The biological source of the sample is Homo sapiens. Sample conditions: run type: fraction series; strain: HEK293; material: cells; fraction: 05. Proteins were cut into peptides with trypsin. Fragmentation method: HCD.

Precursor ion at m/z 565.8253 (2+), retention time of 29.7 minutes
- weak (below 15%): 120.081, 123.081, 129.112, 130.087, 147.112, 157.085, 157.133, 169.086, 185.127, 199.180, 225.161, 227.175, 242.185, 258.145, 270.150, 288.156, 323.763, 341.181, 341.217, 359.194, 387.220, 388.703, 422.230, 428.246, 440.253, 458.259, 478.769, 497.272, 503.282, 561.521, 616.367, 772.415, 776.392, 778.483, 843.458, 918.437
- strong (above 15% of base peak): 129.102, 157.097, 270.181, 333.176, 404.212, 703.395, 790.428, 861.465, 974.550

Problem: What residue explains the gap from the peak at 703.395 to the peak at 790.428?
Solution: The spacing comes out at 87.033. That corresponds to serine (S), residue mass 87.032.

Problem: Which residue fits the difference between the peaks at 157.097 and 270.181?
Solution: Gap: 113.084 | Match: leucine or isoleucine (L/I) | Residue mass: 113.084

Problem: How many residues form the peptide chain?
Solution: 11 residues in total.

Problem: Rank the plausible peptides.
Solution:
#1 (carb)-LIASSLVAGEK	0.99

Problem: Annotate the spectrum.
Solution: 147.11 = y1+; 333.18 = y3+; 404.21 = y4+; 503.28 = y5+; 616.37 = y6+; 703.40 = y7+; 790.43 = y8+; 861.47 = y9+; 974.55 = y10+; 157.10 = b1+; 270.18 = b2+; 341.22 = b3+; 428.25 = b4+; 130.09 = y1-NH3+; 258.15 = y2-H2O+; 772.42 = y8-H2O+; 843.46 = y9-H2O+; 422.23 = y9-H2O++; 478.77 = y10-H2O++; 497.27 = b5-H2O+; 129.10 = a1+; 242.19 = a2+; 157.13 = internal IA-CO; 185.13 = internal IA; 288.16 = internal SSL; 359.19 = internal IASS; 387.22 = internal SSLV